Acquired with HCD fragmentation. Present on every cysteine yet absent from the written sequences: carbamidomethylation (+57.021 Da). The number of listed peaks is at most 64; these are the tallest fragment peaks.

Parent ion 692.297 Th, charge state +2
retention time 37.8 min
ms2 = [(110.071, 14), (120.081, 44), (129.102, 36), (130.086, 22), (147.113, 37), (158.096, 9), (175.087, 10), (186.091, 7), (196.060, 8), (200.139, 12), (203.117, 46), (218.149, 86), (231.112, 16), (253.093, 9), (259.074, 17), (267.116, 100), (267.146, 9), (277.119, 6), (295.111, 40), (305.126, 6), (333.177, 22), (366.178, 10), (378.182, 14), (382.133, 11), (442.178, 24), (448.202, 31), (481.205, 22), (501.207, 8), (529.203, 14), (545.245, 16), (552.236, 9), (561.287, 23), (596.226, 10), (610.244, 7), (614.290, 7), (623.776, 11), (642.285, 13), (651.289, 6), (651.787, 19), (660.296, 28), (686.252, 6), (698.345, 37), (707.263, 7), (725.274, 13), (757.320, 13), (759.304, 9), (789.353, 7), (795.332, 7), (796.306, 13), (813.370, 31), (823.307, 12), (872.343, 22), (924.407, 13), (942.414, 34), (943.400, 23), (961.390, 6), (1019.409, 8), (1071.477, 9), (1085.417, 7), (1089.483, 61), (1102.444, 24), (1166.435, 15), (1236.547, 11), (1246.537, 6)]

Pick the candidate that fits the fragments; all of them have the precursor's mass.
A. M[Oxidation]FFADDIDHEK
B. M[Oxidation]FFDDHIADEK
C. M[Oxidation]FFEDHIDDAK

M[Oxidation]FFEDHIDDAK (C). Matched b and y ions by option: 7 for A, 7 for B and 16 for C.

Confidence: high, 99%
Assigned peaks: 267.116 (a(2)), 218.149 (y(2)), 1089.483 (y(9)), 120.081 (imm F), 295.111 (b(2)), 698.345 (y(6)), 147.113 (y(1)), 129.102 (y(1)-H2O), 942.414 (y(8)), 813.370 (y(7)), 448.202 (y(4)), 660.296 (parent-CH4SO 2+), 442.178 (b(3)), 1102.444 (b(9)-CH4SO), 561.287 (y(5)), 481.205 (int(DHID)), 130.086 (y(1)-NH3), 333.177 (y(3)), 545.245 (y(9) 2+), 231.112 (b(2)-CH4SO), 1166.435 (b(9)), 110.071 (imm H), 378.182 (b(3)-CH4SO), 529.203 (int(FEDH)), 924.407 (y(8)-H2O), 200.139 (y(2)-H2O), 823.307 (b(6)), 382.133 (int(EDH)), 1236.547 (y(10)), 366.178 (int(DHI)), 759.304 (b(6)-CH4SO), 253.093 (int(DH)), 1071.477 (y(9)-H2O), 610.244 (b(10)-H2O 2+), 686.252 (b(5)), 277.119 (int(FE))